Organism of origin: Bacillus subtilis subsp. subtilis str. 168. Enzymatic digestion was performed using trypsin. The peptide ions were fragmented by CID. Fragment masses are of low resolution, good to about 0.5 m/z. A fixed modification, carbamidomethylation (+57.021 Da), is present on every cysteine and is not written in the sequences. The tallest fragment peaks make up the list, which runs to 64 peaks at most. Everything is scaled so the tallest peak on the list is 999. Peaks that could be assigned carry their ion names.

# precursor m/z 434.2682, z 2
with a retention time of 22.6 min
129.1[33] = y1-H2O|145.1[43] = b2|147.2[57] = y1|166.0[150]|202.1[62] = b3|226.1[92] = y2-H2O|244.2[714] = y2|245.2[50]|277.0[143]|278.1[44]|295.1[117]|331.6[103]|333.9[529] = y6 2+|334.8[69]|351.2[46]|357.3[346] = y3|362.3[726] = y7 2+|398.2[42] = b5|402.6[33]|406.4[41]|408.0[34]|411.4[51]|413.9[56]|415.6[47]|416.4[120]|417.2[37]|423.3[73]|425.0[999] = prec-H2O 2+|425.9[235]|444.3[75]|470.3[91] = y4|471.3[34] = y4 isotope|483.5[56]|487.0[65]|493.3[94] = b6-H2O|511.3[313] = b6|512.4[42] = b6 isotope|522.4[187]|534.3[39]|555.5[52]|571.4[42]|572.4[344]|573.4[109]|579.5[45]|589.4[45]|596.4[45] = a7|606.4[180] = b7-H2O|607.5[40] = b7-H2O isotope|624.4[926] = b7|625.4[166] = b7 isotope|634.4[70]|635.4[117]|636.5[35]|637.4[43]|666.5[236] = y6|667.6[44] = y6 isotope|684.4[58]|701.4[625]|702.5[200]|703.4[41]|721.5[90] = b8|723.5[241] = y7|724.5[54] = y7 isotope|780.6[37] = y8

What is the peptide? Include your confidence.
SGGPVIIPK
ID confidence: confident